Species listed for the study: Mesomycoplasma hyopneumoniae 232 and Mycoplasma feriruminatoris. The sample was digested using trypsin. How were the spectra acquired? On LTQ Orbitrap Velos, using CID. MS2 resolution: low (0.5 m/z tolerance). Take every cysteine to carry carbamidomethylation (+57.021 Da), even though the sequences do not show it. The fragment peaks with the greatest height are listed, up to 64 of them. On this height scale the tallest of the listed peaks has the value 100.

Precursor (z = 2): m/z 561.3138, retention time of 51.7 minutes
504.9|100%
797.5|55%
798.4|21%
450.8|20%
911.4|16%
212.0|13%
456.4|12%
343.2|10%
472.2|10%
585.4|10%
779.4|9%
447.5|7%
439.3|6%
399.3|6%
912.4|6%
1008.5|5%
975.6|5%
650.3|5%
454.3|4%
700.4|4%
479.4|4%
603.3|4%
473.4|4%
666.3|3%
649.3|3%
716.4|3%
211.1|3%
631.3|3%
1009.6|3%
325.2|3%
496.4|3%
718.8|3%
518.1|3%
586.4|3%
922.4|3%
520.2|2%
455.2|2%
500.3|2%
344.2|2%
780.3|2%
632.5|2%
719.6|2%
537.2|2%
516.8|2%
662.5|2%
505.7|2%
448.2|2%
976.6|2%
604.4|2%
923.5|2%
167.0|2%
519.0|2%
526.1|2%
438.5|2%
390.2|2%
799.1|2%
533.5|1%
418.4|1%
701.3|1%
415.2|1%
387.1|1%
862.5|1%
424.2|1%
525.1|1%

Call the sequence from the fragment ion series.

Neutral mass 1120.613 Da (precursor m/z 561.3138, 2+).

y ladder (C-terminus first), start = water + proton (19.018):
y 343.2: +324.2 = a gap that this step does not resolve
y 472.2: +129.0 = E
y 585.4: +113.2 = L/I
y 700.4: +115.0 = D
y 797.5: +97.1 = P
y 911.4: +113.9 = N
y 1008.5: +97.1 = P
Subtract the last y ion from the whole peptide (MH+): 113.1 = L/I

b-ion ladder, read starting at the N-terminus, from a single proton (1.007):
b2 211.1: +210.1 = maybe L/I + P; order not shown
b 537.2: +326.1 = a mass that would fit Y + Y
b 650.3: +113.1 = L/I
b 779.4: +129.1 = E
b 975.6: +196.2 = maybe P + V; order not shown
Gap between the last b ion and the whole peptide (MH+, less water): 128.0 = K/Q

Partial sequence: LPNPDLE<196.2>(K/Q). I and L are not distinguished.

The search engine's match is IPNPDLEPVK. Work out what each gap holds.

PV accounts for the 196.2 gap (calc. 196.121).
Calculated mass 1120.613 Da; observed 1120.613 Da.

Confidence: 0.99
Peaks accounted for:
y3 343.2
y4 472.2
y5 585.4
y6 700.4
y7 797.5
y7++ 399.3
y8 911.4
y8++ 456.4
y9 1008.5
y9++ 504.9
b2 211.1
b5 537.2
b6 650.3
b7 779.4
b9 975.6
y4-H2O 454.3
b5-NH3 520.2
y4 isotope 473.4
y5 isotope 586.4
y6 isotope 701.3
y7 isotope 798.4
y8 isotope 912.4
b9 isotope 976.6
y9 isotope 1009.6